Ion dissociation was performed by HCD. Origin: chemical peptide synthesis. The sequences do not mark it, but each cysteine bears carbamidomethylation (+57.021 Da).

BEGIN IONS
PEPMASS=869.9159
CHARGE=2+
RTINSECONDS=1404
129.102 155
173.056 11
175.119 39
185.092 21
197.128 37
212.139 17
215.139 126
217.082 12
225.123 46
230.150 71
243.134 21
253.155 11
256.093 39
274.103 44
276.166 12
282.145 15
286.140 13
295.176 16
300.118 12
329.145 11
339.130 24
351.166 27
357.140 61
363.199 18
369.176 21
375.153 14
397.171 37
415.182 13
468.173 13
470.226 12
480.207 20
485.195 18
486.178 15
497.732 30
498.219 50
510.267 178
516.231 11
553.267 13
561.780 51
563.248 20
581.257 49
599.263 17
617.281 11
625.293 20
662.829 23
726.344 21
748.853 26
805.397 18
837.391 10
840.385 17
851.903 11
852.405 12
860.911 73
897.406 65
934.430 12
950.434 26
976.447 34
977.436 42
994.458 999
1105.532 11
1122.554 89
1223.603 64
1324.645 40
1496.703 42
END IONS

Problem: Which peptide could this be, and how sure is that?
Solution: {"EIGDTTKPGNTDFSTR": "99%"}

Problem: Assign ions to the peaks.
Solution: 175.119 is y1 | 276.166 is y2 | 363.199 is y3 | 510.267 is y4 | 625.293 is y5 | 726.344 is y6 | 840.385 is y7 | 897.406 is y8 | 994.458 is y9 | 497.732 is y9++ | 1122.554 is y10 | 561.780 is y10++ | 1223.603 is y11 | 1324.645 is y12 | 662.829 is y12++ | 1496.703 is y14 | 748.853 is y14++ | 805.397 is y15++ | 243.134 is b2 | 415.182 is b4 | 516.231 is b5 | 617.281 is b6 | 976.447 is y9-H2O | 977.436 is y9-NH3 | 1105.532 is y10-NH3 | 553.267 is y10-NH3++ | 225.123 is b2-H2O | 282.145 is b3-H2O | 397.171 is b4-H2O | 498.219 is b5-H2O | 599.263 is b6-H2O | 215.139 is a2 | 860.911 is precursor-H2O++ | 173.056 is internal-GD | 212.139 is internal-TK-H2O | 217.082 is internal-DT | 230.150 is internal-TK | 256.093 is internal-GDT-H2O | 274.103 is internal-GDT | 286.140 is internal-IGD | 375.153 is internal-GDTT

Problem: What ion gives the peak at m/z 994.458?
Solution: That's y9 at m/z 994.458, in other words the last 9 residues (PGNTDFSTR), charge 1+.

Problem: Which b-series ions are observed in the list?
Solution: b2, b4, b5 and b6.

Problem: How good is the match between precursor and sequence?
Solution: Theory gives m/z 869.9158; the error is then +0.2 ppm.